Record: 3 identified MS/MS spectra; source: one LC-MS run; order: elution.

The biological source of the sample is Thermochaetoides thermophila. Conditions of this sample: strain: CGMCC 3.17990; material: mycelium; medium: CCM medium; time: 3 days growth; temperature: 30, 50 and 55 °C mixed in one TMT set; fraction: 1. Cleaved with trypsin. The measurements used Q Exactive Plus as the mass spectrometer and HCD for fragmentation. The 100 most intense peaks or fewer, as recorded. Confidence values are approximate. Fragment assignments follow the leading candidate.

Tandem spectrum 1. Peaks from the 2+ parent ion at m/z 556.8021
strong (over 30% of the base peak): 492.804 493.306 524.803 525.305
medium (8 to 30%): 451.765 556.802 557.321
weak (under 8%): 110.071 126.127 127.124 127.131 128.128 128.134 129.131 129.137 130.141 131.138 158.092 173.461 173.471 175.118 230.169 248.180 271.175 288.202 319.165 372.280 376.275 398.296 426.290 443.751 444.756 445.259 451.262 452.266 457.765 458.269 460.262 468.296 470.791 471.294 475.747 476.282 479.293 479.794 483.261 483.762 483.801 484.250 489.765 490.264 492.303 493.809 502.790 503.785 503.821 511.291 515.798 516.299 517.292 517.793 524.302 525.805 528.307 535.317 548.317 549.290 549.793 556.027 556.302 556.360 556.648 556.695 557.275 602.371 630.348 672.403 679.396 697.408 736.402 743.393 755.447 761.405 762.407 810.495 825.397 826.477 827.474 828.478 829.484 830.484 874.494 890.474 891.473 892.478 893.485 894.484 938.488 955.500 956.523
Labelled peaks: 524.803 precursor-CH4SO++ | 525.305 precursor-CH4SO++ isotope | 556.802 precursor++ | 175.118 y(1) | 230.169 whole tag | 129.137 reporter ion | 130.141 reporter ion | 131.138 reporter ion | 126.127 reporter ion | 128.128 reporter ion | 127.124 reporter ion | 127.131 reporter ion | 128.134 reporter ion | 129.131 reporter ion | 761.405 b(5)-CH4SO | 672.403 y(6)-CH4SO | 288.202 y(2) | 525.805 precursor-CH4SO++ 2nd isotope | 271.175 y(2)-NH3 | 158.092 y(1)-NH3 | 874.494 b(6)-CH4SO | 825.397 b(5) | 476.282 y(4) | 426.290 b(2)-CH4SO | 458.269 y(4)-H2O | 762.407 b(5)-CH4SO isotope | 736.402 y(6) | 938.488 b(6)
Plausible peptides: {"[TMT6plex]-M[Oxidation]LM[Oxidation]STLR": "highly likely, 90%"}
Mods: a TMT 6/10/11-plex tag on the N-terminus, oxidation on M1 and oxidation on M3
Share of listed intensity explained: 41%
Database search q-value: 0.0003
Order not fixed by the main ion series: L2-M3, S4-T5

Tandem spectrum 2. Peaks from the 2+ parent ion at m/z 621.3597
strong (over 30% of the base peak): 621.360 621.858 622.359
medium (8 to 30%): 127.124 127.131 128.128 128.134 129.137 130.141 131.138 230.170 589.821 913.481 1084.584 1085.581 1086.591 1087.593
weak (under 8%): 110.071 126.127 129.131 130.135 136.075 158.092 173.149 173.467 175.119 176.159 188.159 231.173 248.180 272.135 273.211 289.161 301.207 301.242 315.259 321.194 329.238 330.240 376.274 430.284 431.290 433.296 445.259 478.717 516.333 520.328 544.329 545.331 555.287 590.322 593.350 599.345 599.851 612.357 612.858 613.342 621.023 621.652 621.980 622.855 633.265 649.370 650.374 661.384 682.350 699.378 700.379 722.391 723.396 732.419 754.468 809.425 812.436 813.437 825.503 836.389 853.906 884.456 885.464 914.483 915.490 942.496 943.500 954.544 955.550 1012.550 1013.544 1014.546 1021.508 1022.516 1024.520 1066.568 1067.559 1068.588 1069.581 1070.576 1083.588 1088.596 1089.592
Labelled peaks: 621.858 precursor++ isotope | 621.360 precursor++ | 622.359 precursor++ 2nd isotope | 230.170 whole tag | 129.137 reporter ion | 913.481 y(6) | 131.138 reporter ion | 130.141 reporter ion | 128.128 reporter ion | 127.124 reporter ion | 127.131 reporter ion | 128.134 reporter ion | 129.131 reporter ion | 126.127 reporter ion | 329.238 b(1) | 520.328 y(3) | 914.483 y(6) isotope | 301.242 a(1) | 812.436 y(5) | 722.391 b(4) | 433.296 y(2) | 649.370 y(4) | 430.284 b(2) | 376.274 y(1) | 612.357 precursor-H2O++ | 622.855 precursor++ 3rd isotope | 612.858 precursor-H2O++ isotope | 813.437 y(5) isotope | 809.425 b(5) | 593.350 b(3) | 915.490 y(6) 2nd isotope | 231.173 whole tag isotope | 723.396 b(4) isotope | 650.374 y(4) isotope | 130.135 reporter ion | 136.075 immonium Y | 330.240 b(1) isotope | 431.290 b(2) isotope
Plausible peptides: {"[TMT6plex]-VTYESGK[TMT6plex]": "almost certain, 99%"}
Mods: a TMT 6/10/11-plex tag on the N-terminus and a TMT 6/10/11-plex tag on K7
Share of listed intensity explained: 72%
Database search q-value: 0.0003
Order not fixed by the main ion series: none

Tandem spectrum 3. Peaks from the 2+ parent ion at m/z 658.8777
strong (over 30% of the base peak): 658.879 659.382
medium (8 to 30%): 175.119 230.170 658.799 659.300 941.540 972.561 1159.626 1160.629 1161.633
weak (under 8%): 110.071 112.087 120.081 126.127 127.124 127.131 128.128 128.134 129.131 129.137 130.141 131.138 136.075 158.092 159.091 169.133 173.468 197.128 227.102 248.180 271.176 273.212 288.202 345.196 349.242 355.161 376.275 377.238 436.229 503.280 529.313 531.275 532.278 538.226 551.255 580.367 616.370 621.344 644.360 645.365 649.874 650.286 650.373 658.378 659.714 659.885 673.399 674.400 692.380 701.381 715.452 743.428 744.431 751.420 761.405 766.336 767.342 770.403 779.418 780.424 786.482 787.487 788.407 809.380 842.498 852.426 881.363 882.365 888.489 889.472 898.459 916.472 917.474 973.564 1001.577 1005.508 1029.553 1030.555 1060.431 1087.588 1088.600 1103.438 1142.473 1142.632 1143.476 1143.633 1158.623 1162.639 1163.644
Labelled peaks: 658.879 precursor++ | 659.382 precursor++ isotope | 175.119 y(1) | 972.561 y(8) | 230.170 whole tag | 916.472 b(6) | 128.134 reporter ion | 129.131 reporter ion | 345.196 b(1) | 128.128 reporter ion | 129.137 reporter ion | 131.138 reporter ion | 659.885 precursor++ 2nd isotope | 127.131 reporter ion | 973.564 y(8) isotope | 127.124 reporter ion | 130.141 reporter ion | 126.127 reporter ion | 673.399 y(6) | 1029.553 b(7) | 644.360 b(3) | 531.275 b(2) | 917.474 b(6) isotope | 701.381 b(4) | 786.482 y(7) | 1142.632 b(8) | 649.874 precursor-H2O++ | 788.407 b(5) | 650.373 precursor-H2O++ isotope | 1030.555 b(7) isotope | 271.176 y(2)-NH3 | 1143.633 b(8) isotope | 898.459 b(6)-H2O | 503.280 a(2) | 158.092 y(1)-NH3 | 645.365 b(3) isotope | 787.487 y(7) isotope | 288.202 y(2) | 112.087 immonium R-NH3 | 674.400 y(6) isotope | 770.403 b(5)-H2O | 159.091 immonium W | 532.278 b(2) isotope | 616.370 y(5)
Plausible peptides: {"[TMT6plex]-DWIGSQILR": "almost certain, 99%"}
Mods: a TMT 6/10/11-plex tag on the N-terminus
Share of listed intensity explained: 67%
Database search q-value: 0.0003
Order not fixed by the main ion series: none